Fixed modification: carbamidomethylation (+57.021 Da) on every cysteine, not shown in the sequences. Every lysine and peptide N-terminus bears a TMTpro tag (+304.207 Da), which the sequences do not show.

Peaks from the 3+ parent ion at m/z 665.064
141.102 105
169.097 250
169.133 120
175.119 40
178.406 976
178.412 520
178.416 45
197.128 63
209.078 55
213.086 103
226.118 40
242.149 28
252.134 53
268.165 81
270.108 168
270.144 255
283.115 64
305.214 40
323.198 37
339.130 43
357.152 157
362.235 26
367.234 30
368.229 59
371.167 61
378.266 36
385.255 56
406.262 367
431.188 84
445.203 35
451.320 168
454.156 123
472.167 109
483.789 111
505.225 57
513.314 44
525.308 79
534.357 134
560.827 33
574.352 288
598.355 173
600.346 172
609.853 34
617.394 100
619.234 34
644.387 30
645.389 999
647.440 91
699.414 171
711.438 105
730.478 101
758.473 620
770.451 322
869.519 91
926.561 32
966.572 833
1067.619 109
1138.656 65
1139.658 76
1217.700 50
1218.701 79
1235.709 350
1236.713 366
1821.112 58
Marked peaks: 141.102 is int. PA-CO | 169.097 is int. PA | 169.133 is int. PV-CO | 175.119 is y(1) | 197.128 is int. PV | 226.118 is int. QP | 252.134 is int. PAT-H2O | 268.165 is int. PVA | 270.144 is int. PAT | 305.214 is cleaved tag | 367.234 is int. PVAV | 368.229 is y(3)-NH3 | 378.266 is a(1) | 385.255 is y(3) | 406.262 is b(1) | 483.789 is y(9)++ | 513.314 is y(4) | 525.308 is y(10)-H2O++ | 560.827 is y(11)-H2O++ | 574.352 is b(3) | 600.346 is y(5) | 617.394 is a(4) | 645.389 is b(4) | 699.414 is y(6) | 730.478 is a(5) | 758.473 is b(5) | 770.451 is y(7) | 869.519 is y(8) | 926.561 is b(7) | 966.572 is y(9) | 1067.619 is y(10) | 1138.656 is y(11) | 1139.658 is y(11) isotope | 1217.700 is y(12)-H2O | 1235.709 is y(12) | 1236.713 is y(12) isotope
Call: TPAAIPATPVAVSQPIR (almost certain)
Molecular formula: C84[13C]7H154N22[15N]2O25
Calculated mass: 1992.1693 Da
Explained intensity: 65%
Bond coverage: 14 of 16
Precursor neutral mass: 1992.170 Da
Order not shown by the fragments: P2-A3, P15-I16

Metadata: Material from Homo sapiens was analysed. Experimental condition: strain: HCT116; material: cell lysate; extract: soluble fraction after 48-58 °C heat gradient; multiplexed treatments: water control, O-acetyl-ADP-ribose, ADP-ribose, nicotinamide, NAD, AMP (1 mM each). Proteolysis: trypsin. MS/MS on Orbitrap Fusion Lumos, fragmentation by HCD.